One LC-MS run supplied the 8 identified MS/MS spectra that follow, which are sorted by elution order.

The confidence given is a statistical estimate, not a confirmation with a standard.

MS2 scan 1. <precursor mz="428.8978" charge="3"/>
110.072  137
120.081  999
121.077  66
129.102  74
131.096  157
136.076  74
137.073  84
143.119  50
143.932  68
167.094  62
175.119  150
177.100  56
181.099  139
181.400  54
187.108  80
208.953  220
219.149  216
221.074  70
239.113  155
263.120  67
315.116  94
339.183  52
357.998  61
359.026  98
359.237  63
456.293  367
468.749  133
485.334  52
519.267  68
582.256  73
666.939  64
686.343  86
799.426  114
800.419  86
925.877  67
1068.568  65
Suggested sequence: FVTHIDDPAIR via the M+1 peak
Confidence: very strong, 99%
Not ruled out: nothing close
Calculated mass: 1282.6670 Da
Backbone bonds with an ion: 7 of 10
Order not fixed by the main ion series: F1-V2, A9-I10
Ion assignments:
120.08  Imm-F
456.29  y4
219.15  a2
239.11  int TH
175.12  y1
110.07  Imm-H
468.75  y8++
799.43  y7
686.34  y6
519.27  y9++
359.24  y3

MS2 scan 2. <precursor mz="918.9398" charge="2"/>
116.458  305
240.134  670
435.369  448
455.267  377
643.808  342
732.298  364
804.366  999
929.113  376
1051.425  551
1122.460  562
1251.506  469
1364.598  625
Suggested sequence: VTGITIEASC[Carbamidomethyl]PTC[Carbamidomethyl]GGGQK via the M+1 peak
Confidence: strong, 90%
Not ruled out: nothing close
Calculated mass: 1834.8553 Da
Backbone bonds with an ion: 5 of 17
Order not fixed by the main ion series: V1-T5, S9-C10, P11-K18
Ion assignments:
804.37  y8
240.13  b3-H2O
1364.60  y13
1122.46  y11
1051.43  y10
1251.51  y12

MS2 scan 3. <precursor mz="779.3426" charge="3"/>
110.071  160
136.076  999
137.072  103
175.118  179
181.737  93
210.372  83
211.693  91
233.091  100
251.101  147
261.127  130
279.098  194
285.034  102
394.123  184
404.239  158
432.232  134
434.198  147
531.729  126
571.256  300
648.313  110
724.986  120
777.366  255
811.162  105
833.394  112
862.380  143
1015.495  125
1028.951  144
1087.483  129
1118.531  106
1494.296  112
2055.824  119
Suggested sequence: YDDEC[Carbamidomethyl]VHLLQAEYQHSGDR via the M+1 peak
Confidence: strong, 90%
Not ruled out: nothing close
Calculated mass: 2333.9971 Da
Backbone bonds with an ion: 8 of 18
Order not fixed by the main ion series: Y1-D2, E4-V6, H7-Q10, A11-E12, Y13-Q14, S16-D18
Ion assignments:
136.08  Imm-Y
571.26  y5
777.37  y13++
279.10  b2
394.12  b3
175.12  y1
110.07  Imm-H
434.20  y4
251.10  a2
1028.95  y17++
862.38  y7
531.73  y9++

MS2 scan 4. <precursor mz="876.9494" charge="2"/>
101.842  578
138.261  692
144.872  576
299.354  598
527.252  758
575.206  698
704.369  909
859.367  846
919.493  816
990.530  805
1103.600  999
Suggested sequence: ADVEAYLASKPFPSEK via the M+1 peak
Confidence: strong, 90%
Not ruled out: nothing close
Calculated mass: 1750.8778 Da
Backbone bonds with an ion: 4 of 15
Order not fixed by the main ion series: A1-Y6, S9-K10, P11-K16
Ion assignments:
1103.60  y10
704.37  y6
919.49  y8
990.53  y9

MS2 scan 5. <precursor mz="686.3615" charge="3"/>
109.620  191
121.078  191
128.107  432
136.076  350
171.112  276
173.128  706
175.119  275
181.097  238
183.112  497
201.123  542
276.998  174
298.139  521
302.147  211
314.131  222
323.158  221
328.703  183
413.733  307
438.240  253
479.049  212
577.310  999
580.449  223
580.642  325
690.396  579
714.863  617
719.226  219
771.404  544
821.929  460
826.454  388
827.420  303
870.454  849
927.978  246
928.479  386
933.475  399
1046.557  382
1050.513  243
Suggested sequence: VTDPTLSASHLQDLPGFTR via the M+2 peak
Confidence: very strong, 99%
Not ruled out: nothing close
Calculated mass: 2054.0433 Da
Backbone bonds with an ion: 10 of 18
Order not fixed by the main ion series: V1-T2, S7-H10, Q12-D13, P15-T18
Ion assignments:
577.31  y5
870.45  y16++
173.13  a2
714.86  y13++
690.40  y6
771.40  y14++
201.12  b2
298.14  b3-H2O
183.11  b2-H2O
821.93  y15++
933.48  y8
928.48  y17++ isotope
1046.56  y9
580.64  y16+++
175.12  y1
927.98  y17++
314.13  int TDP
302.15  int PGF

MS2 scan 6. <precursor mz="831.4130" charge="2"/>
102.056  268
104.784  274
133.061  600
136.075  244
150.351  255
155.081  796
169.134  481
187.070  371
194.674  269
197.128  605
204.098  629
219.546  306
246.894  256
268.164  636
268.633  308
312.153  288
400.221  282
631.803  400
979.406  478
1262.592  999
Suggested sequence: GPLENLSDHLADPVAN
Confidence: strong, 90%
Not ruled out: nothing close
Calculated mass: 1660.8057 Da
Precursor error: +3.5 ppm
Backbone bonds with an ion: 5 of 15
Order not fixed by the main ion series: G1-P2, E4-D12, P13-V14
Ion assignments:
1262.59  b12
155.08  b2
268.16  b3
204.10  y2
197.13  int PV
133.06  y1
169.13  int PV-CO
631.80  b12++
187.07  y2-NH3
312.15  int DPV
400.22  y4
102.06  Imm-E

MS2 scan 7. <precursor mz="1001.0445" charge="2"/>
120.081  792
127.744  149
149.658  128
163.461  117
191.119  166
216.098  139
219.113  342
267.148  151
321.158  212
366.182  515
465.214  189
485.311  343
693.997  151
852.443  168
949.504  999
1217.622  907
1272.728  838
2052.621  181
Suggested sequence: AFFFNTPLLPHETPAGLK via the M+1 peak
Confidence: strong, 90%
Not ruled out: nothing close
Calculated mass: 1999.0567 Da
Backbone bonds with an ion: 6 of 17
Order not fixed by the main ion series: A1-F2, F4-T6, P7-L9, H11-T13, P14-K18
Ion assignments:
949.50  y9
1272.73  y12
120.08  Imm-F
366.18  b3
485.31  y5
219.11  b2
852.44  y8
191.12  a2
216.10  int NT

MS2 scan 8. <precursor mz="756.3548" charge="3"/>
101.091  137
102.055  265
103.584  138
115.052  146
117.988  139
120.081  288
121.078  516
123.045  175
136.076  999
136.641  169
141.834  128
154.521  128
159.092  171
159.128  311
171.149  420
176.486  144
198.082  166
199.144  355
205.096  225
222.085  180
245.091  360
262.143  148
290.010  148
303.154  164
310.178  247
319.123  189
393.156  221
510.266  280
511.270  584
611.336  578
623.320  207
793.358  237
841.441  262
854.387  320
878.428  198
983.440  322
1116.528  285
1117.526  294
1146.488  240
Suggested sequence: VVSFVC[Carbamidomethyl]WELYEEQSAEYK via the M+1 peak
Confidence: strong, 90%
Not ruled out: nothing close
Calculated mass: 2265.0300 Da
Backbone bonds with an ion: 7 of 17
Order not fixed by the main ion series: S3-W7, E8-L9, E12-S14, A15-E16, Y17-K18
Ion assignments:
136.08  Imm-Y
511.27  y4 isotope
171.15  a2
199.14  b2
983.44  y8
854.39  y7
120.08  Imm-F
510.27  y4
102.06  Imm-E
310.18  y2
1146.49  y9
878.43  b7
159.09  Imm-W

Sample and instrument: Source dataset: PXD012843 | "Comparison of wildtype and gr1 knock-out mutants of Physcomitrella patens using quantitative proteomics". Sample source (organism): Physcomitrium patens. The study asks how loss of the plastid/mitochondrial glutathione reductase GR1 affects the moss proteome and redox balance. Wild-type background (redox sensor line) and gr1 knockout protonema were metabolically labelled with 15N and mixed, under low light or after 1 h of high light, with one label swap per light condition. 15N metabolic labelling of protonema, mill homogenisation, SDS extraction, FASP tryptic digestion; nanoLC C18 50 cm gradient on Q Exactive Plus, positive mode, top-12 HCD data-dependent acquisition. Sample details: material: protonema; treatment: high light; time: 1 h; mixed genotypes: wild type background (plastid roGFP2 sensor line) and gr1 knockout. Protease for the digest: trypsin. Fragment ions were generated by HCD.